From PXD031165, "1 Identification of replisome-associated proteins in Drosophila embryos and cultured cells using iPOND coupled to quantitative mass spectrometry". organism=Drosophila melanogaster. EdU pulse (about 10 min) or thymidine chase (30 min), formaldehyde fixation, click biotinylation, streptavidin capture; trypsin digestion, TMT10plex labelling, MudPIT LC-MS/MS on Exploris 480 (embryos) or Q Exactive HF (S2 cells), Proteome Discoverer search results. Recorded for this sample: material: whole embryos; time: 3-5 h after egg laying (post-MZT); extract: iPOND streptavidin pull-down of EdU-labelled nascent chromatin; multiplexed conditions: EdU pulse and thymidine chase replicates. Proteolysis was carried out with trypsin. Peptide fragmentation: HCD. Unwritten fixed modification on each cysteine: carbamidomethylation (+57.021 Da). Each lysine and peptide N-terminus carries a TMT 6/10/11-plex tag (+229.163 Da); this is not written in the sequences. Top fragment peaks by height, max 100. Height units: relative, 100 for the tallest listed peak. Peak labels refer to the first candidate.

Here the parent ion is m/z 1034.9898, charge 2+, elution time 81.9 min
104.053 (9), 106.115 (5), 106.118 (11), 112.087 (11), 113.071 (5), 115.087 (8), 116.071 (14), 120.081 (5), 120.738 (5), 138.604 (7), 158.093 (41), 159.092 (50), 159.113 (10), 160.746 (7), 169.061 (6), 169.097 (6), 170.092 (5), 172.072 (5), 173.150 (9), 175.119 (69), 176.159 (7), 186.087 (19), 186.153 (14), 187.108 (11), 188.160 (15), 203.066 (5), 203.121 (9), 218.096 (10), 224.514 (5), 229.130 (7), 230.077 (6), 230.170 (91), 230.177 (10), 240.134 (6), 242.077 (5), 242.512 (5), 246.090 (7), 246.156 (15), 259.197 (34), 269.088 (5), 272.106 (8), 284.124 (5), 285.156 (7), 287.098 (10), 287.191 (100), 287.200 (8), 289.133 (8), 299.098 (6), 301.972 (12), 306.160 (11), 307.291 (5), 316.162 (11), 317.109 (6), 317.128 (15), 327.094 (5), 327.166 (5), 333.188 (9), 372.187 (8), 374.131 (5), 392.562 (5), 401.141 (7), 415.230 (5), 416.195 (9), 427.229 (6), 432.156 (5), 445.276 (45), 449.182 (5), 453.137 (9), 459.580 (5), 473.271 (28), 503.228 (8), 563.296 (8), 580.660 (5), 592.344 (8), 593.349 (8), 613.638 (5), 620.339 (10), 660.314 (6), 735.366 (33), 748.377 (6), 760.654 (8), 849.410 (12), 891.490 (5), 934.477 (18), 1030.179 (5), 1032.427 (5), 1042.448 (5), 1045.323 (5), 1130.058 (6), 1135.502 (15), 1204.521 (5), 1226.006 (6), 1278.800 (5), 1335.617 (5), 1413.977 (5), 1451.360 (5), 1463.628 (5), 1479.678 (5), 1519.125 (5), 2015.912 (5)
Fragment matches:
y1 +R	175.119
y2 +A	246.156
y3 +S	333.188
y5 +MV	563.296
y7 +AN	748.377
y9 +SV	934.477
b1 +G	287.191
b2 +W	473.271
b3 +F	620.339
b4 +D	735.366
b5 +N	849.410
b9	1135.502
y1-NH3	158.093
y2-NH3	229.130
y3-NH3	316.162
y4-NH3	415.230
y6-NH3	660.314
b10-H2O	1204.521
a1	259.197
a2	445.276
a3	592.344
internal SV-CO	159.113
internal SV-H2O	169.097
internal NG	172.072
internal AN	186.087
internal SV	187.108
internal DS	203.066
internal NM-CO	218.096
internal DN	230.077
internal NM	246.090
internal VAN	285.156
internal DNG	287.098
internal GGDS	317.109
internal ANM	317.128
internal SVAN	372.187
internal VANM	416.195
internal WFD	449.182
imm M	104.053
imm R-NH3	112.087
imm F	120.081
imm W	159.092
cleaved tag	230.170
Sequence: GWFDNGGGDSVANMVSAR (prob. 0.99)
Elemental formula: C85[13C]4H134N25[15N]O29S
Share of listed intensity explained: 67%
Backbone bonds with an ion: 11 of 17
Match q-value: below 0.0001
Protein match: Replication protein A 70 kDa DNA-binding subunit (RPA1, Q24492)
Position in protein: 398-415
Species: Drosophila melanogaster
Precursor neutral mass: 2067.965 Da
Order taken from the database: G6-D9, S10-V11, A12-N13, M14-V15